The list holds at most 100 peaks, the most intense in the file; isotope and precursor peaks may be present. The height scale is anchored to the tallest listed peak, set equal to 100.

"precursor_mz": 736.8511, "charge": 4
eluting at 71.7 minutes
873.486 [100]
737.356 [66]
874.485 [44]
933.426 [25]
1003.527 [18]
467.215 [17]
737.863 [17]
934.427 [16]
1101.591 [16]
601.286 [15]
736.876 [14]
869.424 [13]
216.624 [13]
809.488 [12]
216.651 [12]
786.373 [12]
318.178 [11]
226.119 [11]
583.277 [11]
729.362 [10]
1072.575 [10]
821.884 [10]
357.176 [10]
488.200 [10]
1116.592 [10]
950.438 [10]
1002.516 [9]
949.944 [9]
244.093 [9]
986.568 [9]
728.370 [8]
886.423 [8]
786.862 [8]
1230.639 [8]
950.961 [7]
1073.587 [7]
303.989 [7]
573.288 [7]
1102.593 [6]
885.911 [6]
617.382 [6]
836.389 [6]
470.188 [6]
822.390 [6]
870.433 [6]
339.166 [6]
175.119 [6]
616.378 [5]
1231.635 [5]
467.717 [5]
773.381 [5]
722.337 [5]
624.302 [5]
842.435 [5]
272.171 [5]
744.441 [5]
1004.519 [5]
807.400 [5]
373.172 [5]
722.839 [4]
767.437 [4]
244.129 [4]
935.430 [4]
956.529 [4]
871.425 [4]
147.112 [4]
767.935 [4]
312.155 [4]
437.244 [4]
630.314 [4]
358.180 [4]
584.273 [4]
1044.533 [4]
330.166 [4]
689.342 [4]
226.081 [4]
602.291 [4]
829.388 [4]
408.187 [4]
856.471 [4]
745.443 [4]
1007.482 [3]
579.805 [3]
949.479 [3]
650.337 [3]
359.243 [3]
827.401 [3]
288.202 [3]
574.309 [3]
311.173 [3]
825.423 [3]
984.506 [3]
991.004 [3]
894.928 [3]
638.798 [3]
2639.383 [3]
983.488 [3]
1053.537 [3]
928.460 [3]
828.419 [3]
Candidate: DQHDTFFLRDPAQAQQLPM(ox)DYVHR
How sure: fairly high
Modified residues: oxidation on M19
Error: +1.0 ppm
Explained intensity: 20%
Bond coverage: 10 of 23
Protein match: Phenylalanine--tRNA ligase alpha subunit (FARSA, A7MBD4)
Position in protein: 272-295
Assignments: 175.119: y1, 226.081: b2-H2O, 244.093: b2, 467.215: y7++, 467.717: y7++ M+1, 574.309: y4, 689.342: y5, 722.337: b12++, 722.839: b12++ M+1, 786.373: b13++, 821.884: b14++, 822.390: b14++ M+1, 869.424: y7-CH4SO, 870.433: y7-CH4SO M+1, 885.911: b15++, 933.426: y7, 934.427: y7 M+1, 935.430: y7 M+2, 949.944: b16++, 950.438: b16++ M+1
Looks chimeric with: ENLLEEQGSIALR (2+), giving 288.202: y2, 357.176: b3, 359.243: y3, 616.378: y6, 744.441: y7, 1002.516: y9

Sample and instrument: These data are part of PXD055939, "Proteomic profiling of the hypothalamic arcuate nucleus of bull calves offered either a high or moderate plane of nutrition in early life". The sample was sourced from Bos taurus. Conditions of this sample: material: hypothalamic arcuate nucleus. Cleaved with trypsin. Acquired on Q Exactive HF with HCD.